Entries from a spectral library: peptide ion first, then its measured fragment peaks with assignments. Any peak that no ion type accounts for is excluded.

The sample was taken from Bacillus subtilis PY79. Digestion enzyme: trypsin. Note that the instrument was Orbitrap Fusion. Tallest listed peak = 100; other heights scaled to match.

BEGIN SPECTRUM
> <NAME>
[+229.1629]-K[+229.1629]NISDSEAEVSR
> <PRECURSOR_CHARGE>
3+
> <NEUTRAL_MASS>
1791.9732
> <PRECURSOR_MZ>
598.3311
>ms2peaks
1432.779 [44] (b9)
1404.781 [12] (a9)
1303.734 [39] (b8)
1232.697 [59] (b7)
1214.688 [8] (b7-H2O)
1206.568 [10] (y11)
1204.701 [14] (a7)
1103.654 [12] (b6)
1092.527 [8] (y10)
1016.619 [56] (b5)
979.440 [21] (y9)
892.405 [8] (y8)
786.564 [28] (a3)
777.380 [40] (y7)
587.430 [8] (b1)
561.303 [14] (y5)
407.783 [8] (b3++)
361.221 [12] (y3)
351.241 [17] (b2++)
230.171 [100] (tag ion)
175.119 [22] (y1)
END SPECTRUM
Estimated confidence: very high, 99%